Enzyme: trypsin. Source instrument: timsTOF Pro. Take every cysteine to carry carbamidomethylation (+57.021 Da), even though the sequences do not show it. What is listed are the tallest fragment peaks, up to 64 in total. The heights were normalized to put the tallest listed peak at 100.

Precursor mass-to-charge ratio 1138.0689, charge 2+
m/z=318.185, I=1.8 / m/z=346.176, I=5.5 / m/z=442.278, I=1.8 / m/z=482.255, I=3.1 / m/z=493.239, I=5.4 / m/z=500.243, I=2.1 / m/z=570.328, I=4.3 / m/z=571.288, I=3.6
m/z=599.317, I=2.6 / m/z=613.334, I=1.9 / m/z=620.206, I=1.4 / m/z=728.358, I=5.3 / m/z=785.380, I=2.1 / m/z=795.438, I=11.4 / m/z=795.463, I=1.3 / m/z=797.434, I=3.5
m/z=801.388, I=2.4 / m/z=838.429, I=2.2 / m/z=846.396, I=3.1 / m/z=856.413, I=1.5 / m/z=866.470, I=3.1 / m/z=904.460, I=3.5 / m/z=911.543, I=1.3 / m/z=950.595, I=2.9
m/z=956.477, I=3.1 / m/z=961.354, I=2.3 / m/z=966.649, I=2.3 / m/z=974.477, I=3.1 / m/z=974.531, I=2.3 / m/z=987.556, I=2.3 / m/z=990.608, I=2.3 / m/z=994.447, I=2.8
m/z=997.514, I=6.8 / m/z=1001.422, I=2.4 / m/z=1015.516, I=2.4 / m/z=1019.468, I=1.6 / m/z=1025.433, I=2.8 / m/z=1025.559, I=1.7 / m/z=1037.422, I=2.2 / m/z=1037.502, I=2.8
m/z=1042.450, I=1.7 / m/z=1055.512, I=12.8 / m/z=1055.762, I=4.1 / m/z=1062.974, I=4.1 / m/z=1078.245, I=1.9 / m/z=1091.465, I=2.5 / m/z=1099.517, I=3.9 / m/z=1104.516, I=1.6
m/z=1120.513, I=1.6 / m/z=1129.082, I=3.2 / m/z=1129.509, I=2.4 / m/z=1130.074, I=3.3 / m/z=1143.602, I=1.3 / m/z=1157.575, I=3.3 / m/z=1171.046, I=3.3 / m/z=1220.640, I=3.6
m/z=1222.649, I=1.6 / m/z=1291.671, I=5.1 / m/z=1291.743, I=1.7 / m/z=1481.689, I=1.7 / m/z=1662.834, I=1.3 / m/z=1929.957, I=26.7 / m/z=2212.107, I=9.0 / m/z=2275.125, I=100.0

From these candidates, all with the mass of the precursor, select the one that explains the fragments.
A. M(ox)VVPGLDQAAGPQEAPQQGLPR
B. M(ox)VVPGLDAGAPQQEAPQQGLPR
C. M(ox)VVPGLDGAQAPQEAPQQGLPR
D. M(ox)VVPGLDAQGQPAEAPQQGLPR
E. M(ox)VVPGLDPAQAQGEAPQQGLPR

C, which is M(ox)VVPGLDGAQAPQEAPQQGLPR. The matched b and y ions number 12 for A, 10 for B, 14 for C, 10 for D and 9 for E.

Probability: 0.99
Fragment annotation: 442.278 is y4, 570.328 is y5, 795.438 is y7, 866.470 is y8, 1220.640 is y11, 1291.671 is y12, 1662.834 is y16, 1929.957 is y19, 346.176 is b3, 500.243 is b5, 613.334 is b6, 728.358 is b7, 785.380 is b8, 856.413 is b9, 1055.512 is b11, 956.477 is y19-H2O^2, 1037.502 is b11-H2O, 318.185 is a3, 1129.082 is parent-H2O^2, 2275.125 is parent